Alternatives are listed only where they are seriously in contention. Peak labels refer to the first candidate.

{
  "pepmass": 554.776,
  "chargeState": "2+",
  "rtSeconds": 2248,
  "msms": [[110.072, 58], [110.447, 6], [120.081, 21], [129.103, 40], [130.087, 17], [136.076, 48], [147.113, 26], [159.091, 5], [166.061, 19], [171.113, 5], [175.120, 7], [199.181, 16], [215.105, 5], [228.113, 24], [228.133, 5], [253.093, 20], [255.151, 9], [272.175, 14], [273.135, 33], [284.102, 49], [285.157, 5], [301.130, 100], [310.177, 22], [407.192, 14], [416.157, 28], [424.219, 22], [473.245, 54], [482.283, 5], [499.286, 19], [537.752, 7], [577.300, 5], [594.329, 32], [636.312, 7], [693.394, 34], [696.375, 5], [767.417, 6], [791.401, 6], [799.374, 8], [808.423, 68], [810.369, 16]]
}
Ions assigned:
147.113	y(1) +K
310.177	y(2) +Y
424.219	y(3) +N
594.329	y(5) +GL
693.394	y(6) +V
808.423	y(7) +D
473.245	y(8)²⁺ +H
301.130	b(2) +YH
416.157	b(3) +D
799.374	b(7)
129.103	y(1)-H2O
130.087	y(1)-NH3
407.192	y(3)-NH3
577.300	y(5)-NH3
791.401	y(7)-NH3
273.135	a(2)
171.113	int GL
215.105	int DV
228.133	int LN
253.093	int HD
285.157	int GLN
110.072	immonium H
136.076	immonium Y
Leading candidate: YHDVGLNYK
Certainty: almost certain
Other contenders: -
Chemical formula: C51H73N13O15; Monoisotopic mass: 1107.5349 Da; Share of listed intensity explained: 74%; From protein: Protein NDRG2 (NDRG2, Q9UN36); Taxon: Homo sapiens; Neutral mass: 1107.537 Da; Order not shown by the fragments: G5-L6

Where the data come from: organism=Homo sapiens. Fragmentation | HCD.